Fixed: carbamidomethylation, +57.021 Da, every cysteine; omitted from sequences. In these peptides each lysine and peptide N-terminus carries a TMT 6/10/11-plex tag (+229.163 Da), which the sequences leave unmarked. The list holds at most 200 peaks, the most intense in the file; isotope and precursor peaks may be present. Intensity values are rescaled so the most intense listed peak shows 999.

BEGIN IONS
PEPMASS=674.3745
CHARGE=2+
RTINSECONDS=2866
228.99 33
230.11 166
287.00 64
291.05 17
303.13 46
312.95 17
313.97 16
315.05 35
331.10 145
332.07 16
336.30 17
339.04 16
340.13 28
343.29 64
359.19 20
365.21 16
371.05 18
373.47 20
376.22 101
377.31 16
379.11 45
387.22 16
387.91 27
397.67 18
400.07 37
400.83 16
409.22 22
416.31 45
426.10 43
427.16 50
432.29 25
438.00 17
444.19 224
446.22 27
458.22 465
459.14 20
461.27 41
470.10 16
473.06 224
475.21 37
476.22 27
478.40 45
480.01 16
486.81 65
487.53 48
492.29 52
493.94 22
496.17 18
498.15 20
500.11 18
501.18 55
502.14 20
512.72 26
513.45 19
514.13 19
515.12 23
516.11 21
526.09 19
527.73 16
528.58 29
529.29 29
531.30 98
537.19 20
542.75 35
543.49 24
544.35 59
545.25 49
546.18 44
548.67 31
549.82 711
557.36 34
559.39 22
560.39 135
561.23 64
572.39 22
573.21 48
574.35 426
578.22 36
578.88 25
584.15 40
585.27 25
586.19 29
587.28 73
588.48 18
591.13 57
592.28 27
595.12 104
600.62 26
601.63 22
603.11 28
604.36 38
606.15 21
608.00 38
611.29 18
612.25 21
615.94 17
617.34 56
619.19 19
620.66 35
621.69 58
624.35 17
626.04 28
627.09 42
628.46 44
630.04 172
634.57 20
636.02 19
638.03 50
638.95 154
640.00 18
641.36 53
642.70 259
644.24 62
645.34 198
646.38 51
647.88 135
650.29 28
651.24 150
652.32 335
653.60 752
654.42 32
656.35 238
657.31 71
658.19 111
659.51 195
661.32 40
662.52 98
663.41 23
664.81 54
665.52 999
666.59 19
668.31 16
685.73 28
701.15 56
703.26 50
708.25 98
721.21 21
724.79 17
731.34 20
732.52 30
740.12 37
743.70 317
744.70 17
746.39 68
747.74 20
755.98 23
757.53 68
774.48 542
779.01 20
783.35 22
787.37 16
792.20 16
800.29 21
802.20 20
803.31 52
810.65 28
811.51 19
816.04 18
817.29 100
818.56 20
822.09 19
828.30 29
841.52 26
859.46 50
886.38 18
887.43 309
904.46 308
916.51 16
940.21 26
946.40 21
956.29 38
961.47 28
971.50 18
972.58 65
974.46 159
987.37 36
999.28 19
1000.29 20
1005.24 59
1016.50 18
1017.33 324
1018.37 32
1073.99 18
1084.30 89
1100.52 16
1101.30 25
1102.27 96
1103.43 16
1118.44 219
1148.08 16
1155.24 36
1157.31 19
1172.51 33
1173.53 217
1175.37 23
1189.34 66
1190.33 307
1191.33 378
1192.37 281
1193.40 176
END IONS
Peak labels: 461.27 y4, 574.35 y5 +L, 703.26 y6 +E, 817.29 y7 +N, 904.46 y8 +S, 1017.33 y9 +L, 331.10 b1 +T, 444.19 b2 +L, 531.30 b3 +S, 645.34 b4 +N, 774.48 b5 +E, 887.43 b6 +L, 974.46 b7 +S, 1173.53 b9 +QA, 303.13 a1, 416.31 a2, 617.34 a4, 665.52 parent-H2O++, 646.38 b4 isotope, 1018.37 y9 isotope
Suggested sequence: TLSNELSQAR - 0.99
Elemental formula: C53[13C]4H99N16[15N]O20; Calculated mass: 1346.7357 Da; Precursor error: -0.9 ppm; Intensity explained: 28%; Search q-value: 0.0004; Protein match: Ezrin (Ezr, P26040); Residues: 533-542; Taxon: Mus musculus; Observed mass: 1346.734 Da; Residues the ladder does not order: Q8-A9

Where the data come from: In terms of species, the sample is from Mus musculus. Recorded for this sample: material: jejunal tissue. Digestion of the proteins employed trypsin. MS2 spectra: CID, acquired on Orbitrap Fusion Lumos. Low-resolution MS/MS; allow 0.5 m/z on fragment masses.